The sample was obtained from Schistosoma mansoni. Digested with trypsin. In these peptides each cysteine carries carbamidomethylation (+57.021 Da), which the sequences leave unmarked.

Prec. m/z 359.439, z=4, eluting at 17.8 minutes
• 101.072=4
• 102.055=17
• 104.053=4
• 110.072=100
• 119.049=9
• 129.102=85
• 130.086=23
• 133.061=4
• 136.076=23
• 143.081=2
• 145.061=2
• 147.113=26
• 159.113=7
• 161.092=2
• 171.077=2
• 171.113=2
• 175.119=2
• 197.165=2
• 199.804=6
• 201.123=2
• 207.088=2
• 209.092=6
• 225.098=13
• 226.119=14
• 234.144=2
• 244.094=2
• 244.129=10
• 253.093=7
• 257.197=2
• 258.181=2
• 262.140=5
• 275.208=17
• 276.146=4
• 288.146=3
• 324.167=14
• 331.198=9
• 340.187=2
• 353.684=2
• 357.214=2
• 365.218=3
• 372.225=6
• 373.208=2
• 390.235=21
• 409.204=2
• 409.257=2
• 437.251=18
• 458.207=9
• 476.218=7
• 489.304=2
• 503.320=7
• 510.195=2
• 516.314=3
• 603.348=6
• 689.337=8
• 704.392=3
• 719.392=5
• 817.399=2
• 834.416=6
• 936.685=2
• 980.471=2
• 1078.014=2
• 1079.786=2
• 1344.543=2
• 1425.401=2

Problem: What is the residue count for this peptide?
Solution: Number of residues: 12.

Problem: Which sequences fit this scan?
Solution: HSVLHDQEVDKK
Probability: 99%

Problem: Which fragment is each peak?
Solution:
mz,ion
147.113,y(1)
275.208,y(2)
390.235,y(3)
489.304,y(4)
225.098,b(2)
324.167,b(3)
437.251,b(4)
689.337,b(6)
817.399,b(7)
409.204,b(7)++
129.102,y(1)-H2O
130.086,y(1)-NH3
257.197,y(2)-H2O
258.181,y(2)-NH3
372.225,y(3)-H2O
373.208,y(3)-NH3
207.088,b(2)-H2O
409.257,a(4)
244.094,int DQ
244.129,int DK
253.093,int HD
510.195,int HDQE
101.072,Q immonium
102.055,E immonium
110.072,H immonium

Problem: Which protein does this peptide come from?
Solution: 2-oxoglutarate dehydrogenase complex component E1 (A0A3Q0KF78), residues 666 to 677.

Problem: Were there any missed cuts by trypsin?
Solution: No cut occurred after K11, so the count is 1.